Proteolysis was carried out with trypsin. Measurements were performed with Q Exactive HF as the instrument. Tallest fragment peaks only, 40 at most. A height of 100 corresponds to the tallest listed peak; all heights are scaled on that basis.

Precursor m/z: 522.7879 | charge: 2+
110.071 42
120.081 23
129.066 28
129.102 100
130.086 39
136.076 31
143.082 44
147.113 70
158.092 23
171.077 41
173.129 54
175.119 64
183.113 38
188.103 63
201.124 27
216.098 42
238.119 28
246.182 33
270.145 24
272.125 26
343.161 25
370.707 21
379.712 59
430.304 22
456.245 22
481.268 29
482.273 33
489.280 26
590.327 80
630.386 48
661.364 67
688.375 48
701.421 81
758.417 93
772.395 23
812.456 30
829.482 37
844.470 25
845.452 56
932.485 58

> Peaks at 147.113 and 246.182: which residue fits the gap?
It works out to 99.069, which fits valine (V) (residue mass 99.068).

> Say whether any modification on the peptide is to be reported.
No, none.

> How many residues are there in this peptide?
10 residues in total.

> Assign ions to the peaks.
y1-H2O at 129.102, y1-NH3 at 130.086, y1 at 147.113, a2 at 188.103, b2 at 216.098, y2 at 246.182, internal AAE at 272.125, internal AAEA at 343.161, y4 at 430.304, y6 at 630.386, y7 at 701.421, y8-NH3 at 812.456, y8 at 829.482

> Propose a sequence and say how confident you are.
NTQAAEALVK, 99%

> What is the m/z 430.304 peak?
m/z 430.304 = y4; the last 4 residues (ALVK), charge 1+.

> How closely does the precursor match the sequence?
Taking 522.7878 as the calculated m/z, the error equals +0.1 ppm.

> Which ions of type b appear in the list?
b2.

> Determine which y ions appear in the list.
y1, y2, y4, y6, y7 and y8.